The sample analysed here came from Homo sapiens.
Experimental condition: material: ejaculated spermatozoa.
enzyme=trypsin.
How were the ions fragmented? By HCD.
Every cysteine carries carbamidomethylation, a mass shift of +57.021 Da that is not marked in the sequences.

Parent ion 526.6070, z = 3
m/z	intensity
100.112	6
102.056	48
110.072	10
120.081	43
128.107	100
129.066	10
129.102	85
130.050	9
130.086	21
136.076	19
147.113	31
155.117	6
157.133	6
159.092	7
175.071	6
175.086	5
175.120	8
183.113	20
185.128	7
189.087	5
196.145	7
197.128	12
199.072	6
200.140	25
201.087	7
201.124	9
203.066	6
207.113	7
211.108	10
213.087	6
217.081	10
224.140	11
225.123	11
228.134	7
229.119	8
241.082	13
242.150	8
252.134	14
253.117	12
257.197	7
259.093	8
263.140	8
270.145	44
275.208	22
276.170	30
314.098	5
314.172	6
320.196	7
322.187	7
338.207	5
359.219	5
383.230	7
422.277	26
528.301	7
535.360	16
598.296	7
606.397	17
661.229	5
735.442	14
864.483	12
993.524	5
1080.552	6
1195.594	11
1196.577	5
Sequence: (carb)-INLNSEEEALFKK 0.90
Molecular formula: C69H112N18O24
Theoretical neutral mass: 1576.8097 Da
Protein match: L-lactate dehydrogenase C chain (LDHC, P07864)
Protein positions: 306-318
Measured neutral mass: 1576.799 Da
Identified fragments:
* 102.056 = imm E
* 120.081 = imm F
* 129.102 = a1
* 130.086 = y1-NH3
* 147.113 = y1
* 257.197 = y2-H2O
* 275.208 = y2
* 314.172 = int. EAL
* 359.219 = y6-H2O 2+
* 422.277 = y3
* 535.360 = y4
* 606.397 = y5
* 735.442 = y6
* 864.483 = y7
* 993.524 = y8
* 1080.552 = y9